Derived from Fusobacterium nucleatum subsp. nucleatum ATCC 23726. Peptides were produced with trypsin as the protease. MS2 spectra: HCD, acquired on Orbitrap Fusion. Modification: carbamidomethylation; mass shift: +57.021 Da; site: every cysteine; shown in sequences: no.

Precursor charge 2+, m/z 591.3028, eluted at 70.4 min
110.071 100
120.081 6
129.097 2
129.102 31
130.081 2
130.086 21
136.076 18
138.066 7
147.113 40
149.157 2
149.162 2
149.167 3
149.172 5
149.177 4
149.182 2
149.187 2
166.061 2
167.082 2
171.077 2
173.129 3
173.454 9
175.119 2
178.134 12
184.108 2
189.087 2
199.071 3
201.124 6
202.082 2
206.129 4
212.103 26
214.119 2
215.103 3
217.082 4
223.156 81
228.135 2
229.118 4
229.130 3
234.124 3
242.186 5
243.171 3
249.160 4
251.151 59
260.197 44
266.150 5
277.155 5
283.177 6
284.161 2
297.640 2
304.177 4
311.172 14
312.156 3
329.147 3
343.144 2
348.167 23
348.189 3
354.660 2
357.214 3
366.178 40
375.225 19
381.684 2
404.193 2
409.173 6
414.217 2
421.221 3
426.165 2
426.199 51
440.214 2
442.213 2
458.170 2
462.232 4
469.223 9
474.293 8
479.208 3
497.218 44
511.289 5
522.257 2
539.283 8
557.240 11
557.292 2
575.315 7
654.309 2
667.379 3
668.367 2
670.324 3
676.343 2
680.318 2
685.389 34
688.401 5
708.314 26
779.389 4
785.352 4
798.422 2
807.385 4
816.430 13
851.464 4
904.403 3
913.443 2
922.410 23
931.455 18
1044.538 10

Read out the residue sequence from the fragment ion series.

The 2+ precursor at m/z 591.3028 corresponds to a neutral mass of 1180.591 Da.

We read the y series from the C-terminus, starting from water plus a proton (19.018):
y1 147.113: +128.095 = K
y2 260.197: +113.084 = L/I
y3 375.225: +115.028 = D
y4 474.293: +99.068 = V
y6 685.389: +211.096 = possibly N + P
y7 816.430: +131.041 = M
y8 931.455: +115.025 = D
y9 1044.538: +113.083 = L/I
MH+ exceeds the last y ion by 137.06, corresponding to H

b series, read from the N-terminus, starting from a proton (1.007):
b2 251.151: +250.144 = possibly H + L/I
b3 366.178: +115.027 = D
b4 497.218: +131.040 = M
b6 708.314: +211.096 = possibly N + P
b7 807.385: +99.071 = V
b8 922.410: +115.025 = D
Last b ion to whole peptide (MH+, less water): 241.18 = possibly K + L/I

Reading, N- to C-terminus: HLDM{211.096}VDLK (unresolved stretches are given as masses). L = Leu or Ile.

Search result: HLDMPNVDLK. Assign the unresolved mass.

The gap of 211.096 is PN, calculated 211.096.
Peptide mass: 1180.591 Da (calculated).

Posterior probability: 0.99
Ions assigned: 110.071: Imm-H; 129.102: y_1-H2O; 130.086: y_1-NH3; 147.113: y_1; 184.108: internal-PN-CO; 201.124: internal-LD-CO; 212.103: internal-PN; 214.119: internal-NV; 215.103: internal-VD; 223.156: a_2; 229.118: internal-LD; 242.186: y_2-H2O; 243.171: y_2-NH3; 251.151: b_2; 260.197: y_2; 297.640: b_5²⁺; 311.172: internal-PNV; 329.147: internal-NVD; 343.144: internal-MPN; 348.167: b_3-H2O; 354.660: b_6²⁺; 357.214: y_3-H2O; 366.178: b_3; 375.225: y_3; 404.193: b_7²⁺; 426.199: internal-PNVD; 442.213: internal-MPNV; 458.170: internal-DMPN; 469.223: a_4; 474.293: y_4; 479.208: b_4-H2O; 497.218: b_4; 539.283: internal-PNVDL; 667.379: y_6-H2O; 668.367: y_6-NH3; 680.318: a_6; 685.389: y_6; 708.314: b_6; 779.389: a_7; 798.422: y_7-H2O; 807.385: b_7; 816.430: y_7; 904.403: b_8-H2O; 913.443: y_8-H2O; 922.410: b_8; 931.455: y_8; 1044.538: y_9